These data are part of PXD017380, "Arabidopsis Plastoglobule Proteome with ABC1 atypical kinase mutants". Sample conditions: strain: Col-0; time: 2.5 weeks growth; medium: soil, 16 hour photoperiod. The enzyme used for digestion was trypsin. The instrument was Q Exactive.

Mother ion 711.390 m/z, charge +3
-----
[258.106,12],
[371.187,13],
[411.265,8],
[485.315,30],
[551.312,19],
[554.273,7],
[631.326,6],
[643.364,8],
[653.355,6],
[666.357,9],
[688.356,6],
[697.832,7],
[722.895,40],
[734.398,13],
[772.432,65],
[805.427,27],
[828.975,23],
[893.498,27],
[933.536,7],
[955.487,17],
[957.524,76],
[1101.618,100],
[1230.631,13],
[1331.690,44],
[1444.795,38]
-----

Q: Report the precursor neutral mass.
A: 2131.148 Da, i.e. (m/z − 1.00728) × 3.

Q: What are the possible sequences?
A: AFGAELVLTEPAKGMTGAIQK
Match probability: 0.99
Also possible: none found

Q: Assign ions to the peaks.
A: 1101.618 [y11], 957.524 [y19(2+)], 772.432 [y15(2+)], 1331.690 [y13], 722.895 [y14(2+)], 1444.795 [y14], 805.427 [y8], 893.498 [y17(2+)], 828.975 [y16(2+)], 551.312 [y11(2+)], 1230.631 [y12], 666.357 [y13(2+)], 933.536 [y9], 688.356 [b7]

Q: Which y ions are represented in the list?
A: y8, y9, y11, y12, y13, y14, y15, y16, y17 and y19.

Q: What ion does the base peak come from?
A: The peak at m/z 1101.618 comes from y11, that is, the last 11 residues (PAKGMTGAIQK), charge 1+.

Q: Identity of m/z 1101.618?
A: That peak, m/z 1101.618, is y11: the last 11 residues (PAKGMTGAIQK), charge 1+.

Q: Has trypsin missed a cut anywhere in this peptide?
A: Missed cleavage count: 1; located after K13.